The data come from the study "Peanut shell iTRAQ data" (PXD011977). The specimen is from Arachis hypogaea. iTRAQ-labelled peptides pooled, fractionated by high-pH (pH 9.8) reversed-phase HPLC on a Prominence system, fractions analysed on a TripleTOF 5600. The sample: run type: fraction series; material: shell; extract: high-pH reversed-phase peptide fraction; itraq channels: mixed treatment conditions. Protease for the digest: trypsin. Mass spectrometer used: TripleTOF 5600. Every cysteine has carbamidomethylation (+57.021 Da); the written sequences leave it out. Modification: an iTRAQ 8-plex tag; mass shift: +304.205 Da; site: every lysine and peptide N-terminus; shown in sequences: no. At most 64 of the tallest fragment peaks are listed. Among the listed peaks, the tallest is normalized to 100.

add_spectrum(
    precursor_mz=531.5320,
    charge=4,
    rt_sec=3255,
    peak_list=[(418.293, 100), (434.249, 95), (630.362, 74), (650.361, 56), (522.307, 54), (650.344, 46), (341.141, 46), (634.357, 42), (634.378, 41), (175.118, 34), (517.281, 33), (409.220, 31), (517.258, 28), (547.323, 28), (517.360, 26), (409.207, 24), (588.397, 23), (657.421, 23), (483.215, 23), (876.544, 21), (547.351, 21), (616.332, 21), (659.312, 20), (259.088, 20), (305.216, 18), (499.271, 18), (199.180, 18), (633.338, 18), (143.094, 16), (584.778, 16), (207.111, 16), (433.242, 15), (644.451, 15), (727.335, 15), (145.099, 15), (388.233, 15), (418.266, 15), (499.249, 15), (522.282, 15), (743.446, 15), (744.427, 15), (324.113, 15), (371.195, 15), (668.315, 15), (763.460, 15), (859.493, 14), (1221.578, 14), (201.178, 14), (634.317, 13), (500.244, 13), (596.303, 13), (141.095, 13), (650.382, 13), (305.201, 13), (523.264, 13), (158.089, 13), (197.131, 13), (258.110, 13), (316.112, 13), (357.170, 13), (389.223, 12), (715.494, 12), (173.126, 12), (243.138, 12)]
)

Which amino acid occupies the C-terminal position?
R, that is, arginine.

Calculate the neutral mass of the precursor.
2122.099 Da, where the mass equals 4 times (m/z − 1.00728).

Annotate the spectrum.
y1-NH3 158.089 | y1 175.118 | int(DAA) 258.110 | cleaved tag 305.216 | y3 409.220 | b1 434.249 | y4 522.307 | b2 547.351 | y5-NH3 633.338 | b3 634.378 | y5 650.361 | y6 763.460 | b5 859.493 | y7 876.544

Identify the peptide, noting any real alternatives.
#1 ELSPQDAAMLIQISFR [99%]

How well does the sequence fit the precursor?
Calculation gives m/z 531.5423, hence an error of -19.3 ppm.

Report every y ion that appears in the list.
y1, y3, y4, y5, y6 and y7.